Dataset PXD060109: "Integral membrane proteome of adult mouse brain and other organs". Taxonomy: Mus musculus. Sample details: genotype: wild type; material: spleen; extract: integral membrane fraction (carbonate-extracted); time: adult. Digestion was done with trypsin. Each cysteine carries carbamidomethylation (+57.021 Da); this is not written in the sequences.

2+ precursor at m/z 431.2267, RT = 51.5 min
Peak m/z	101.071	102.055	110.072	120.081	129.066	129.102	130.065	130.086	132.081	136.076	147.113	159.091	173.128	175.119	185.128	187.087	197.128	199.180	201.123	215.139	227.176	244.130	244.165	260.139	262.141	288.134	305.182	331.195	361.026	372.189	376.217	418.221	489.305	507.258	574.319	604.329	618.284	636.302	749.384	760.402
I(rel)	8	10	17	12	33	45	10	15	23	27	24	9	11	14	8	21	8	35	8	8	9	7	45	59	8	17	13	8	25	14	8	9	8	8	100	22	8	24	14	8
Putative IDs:
1. TWGVSSPK, probability 0.99
Mods: none
Formula: C39H60N10O12
Precursor error: -0.4 ppm
Explained intensity: 47%
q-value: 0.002
From protein: Sialoadhesin (Siglec1, Q62230)
Taxon: Mus musculus
Measured neutral mass: 860.439 Da
Specificity: one end was not made by the enzyme
Interpreted peaks:
- y6, 574.319
- a2, 260.139
- y1-H2O, 129.102
- y2, 244.165
- y1, 147.113
- b2, 288.134
- y1-NH3, 130.086
- y7-NH3++, 372.189
- imm W, 159.091
- y7, 760.402
- b6, 618.284
- y3, 331.195
- int(GVS), 244.130